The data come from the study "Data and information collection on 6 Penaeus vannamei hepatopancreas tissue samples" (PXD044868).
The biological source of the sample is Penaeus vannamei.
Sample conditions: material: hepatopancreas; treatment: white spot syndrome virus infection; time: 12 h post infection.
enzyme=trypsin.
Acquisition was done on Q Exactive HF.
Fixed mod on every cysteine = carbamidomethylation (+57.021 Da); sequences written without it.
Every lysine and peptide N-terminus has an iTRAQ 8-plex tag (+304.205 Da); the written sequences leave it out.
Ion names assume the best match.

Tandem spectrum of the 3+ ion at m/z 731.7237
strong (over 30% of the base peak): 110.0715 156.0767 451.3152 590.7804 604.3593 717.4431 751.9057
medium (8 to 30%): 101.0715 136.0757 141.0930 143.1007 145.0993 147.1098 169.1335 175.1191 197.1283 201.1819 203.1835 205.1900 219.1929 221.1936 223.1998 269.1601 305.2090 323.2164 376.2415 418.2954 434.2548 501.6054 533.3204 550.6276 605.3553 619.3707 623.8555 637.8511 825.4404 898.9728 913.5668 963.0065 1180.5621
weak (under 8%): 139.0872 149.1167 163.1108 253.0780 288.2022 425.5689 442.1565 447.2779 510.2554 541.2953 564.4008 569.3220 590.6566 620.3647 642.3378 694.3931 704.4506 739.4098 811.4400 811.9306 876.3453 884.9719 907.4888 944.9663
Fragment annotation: 101.0715 Q immonium | 434.2548 b1 | 442.1565 internal PN[Deamidated]ND | 451.3152 y1 | 533.3204 b2 | 590.7804 y7^2 | 604.3593 b3 | 717.4431 b4 | 739.4098 y3 | 913.5668 b6 | 1180.5621 y7
Plausible peptides: {"EVALPVVPN[Deamidated]NDCQK with an M+1 precursor": 0.55, "EVALPVVPNN[Deamidated]DCQK with an M+1 precursor": 0.30, "other": 0.15}
Neutral mass: 2192.149 Da (M+1 peak)